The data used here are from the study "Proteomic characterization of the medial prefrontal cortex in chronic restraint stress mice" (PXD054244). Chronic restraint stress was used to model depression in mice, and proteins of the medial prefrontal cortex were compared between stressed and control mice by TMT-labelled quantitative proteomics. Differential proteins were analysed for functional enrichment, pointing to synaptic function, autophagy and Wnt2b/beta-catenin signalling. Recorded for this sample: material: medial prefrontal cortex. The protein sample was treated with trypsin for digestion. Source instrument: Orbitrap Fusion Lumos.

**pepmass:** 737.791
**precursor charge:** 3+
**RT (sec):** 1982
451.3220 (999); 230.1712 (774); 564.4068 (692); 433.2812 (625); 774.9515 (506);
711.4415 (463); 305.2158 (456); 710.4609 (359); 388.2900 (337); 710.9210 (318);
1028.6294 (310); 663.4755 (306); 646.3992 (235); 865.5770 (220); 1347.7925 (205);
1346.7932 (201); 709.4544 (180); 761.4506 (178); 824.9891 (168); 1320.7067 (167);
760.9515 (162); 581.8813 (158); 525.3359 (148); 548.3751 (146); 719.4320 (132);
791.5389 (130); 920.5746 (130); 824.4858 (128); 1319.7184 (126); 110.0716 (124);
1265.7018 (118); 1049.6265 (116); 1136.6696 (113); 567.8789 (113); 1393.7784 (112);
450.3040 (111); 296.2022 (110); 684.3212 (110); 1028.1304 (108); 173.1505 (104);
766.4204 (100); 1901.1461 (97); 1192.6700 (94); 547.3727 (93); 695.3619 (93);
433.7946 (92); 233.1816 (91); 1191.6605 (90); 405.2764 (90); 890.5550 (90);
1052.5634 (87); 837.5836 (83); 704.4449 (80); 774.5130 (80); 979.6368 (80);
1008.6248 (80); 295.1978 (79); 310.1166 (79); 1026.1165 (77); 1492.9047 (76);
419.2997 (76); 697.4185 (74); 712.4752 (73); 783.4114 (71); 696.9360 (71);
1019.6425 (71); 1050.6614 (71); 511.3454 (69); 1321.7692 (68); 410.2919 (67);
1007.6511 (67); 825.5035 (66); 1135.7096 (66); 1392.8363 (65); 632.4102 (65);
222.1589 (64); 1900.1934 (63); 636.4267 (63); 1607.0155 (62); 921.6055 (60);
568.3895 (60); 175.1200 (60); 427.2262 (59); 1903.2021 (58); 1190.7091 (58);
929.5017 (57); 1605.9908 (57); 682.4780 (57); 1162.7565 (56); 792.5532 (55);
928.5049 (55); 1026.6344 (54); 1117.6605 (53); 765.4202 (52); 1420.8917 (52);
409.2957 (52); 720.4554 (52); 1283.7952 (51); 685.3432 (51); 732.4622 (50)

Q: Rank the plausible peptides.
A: [TMTpro]-QK[TMTpro]PSLEEQVIK[TMTpro] (high)

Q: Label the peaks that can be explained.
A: tag ion at 305.22; a1 at 405.28; y1 at 451.32; b4^2 at 525.34; y2 at 564.41; b5^2 at 581.88; b6^2 at 646.40; y3 at 663.48; int. PSLEEQ at 684.32; b7^2 at 710.92; y4-NH3 at 774.51; b8^2 at 774.95; y4 at 791.54; b9^2 at 824.49; b9^2 isotope at 824.99; a2 at 837.58; b2 at 865.58; y5 at 920.57; y6 at 1049.63; b5 at 1162.76; y9 at 1346.79; y9 isotope at 1347.79

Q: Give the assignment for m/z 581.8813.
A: The ion b5^2 accounts for m/z 581.8813: the first 5 residues (QKPSL), charge 2+.

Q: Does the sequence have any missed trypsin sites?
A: No.

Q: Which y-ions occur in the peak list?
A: y1, y2, y3, y4, y5, y6 and y9.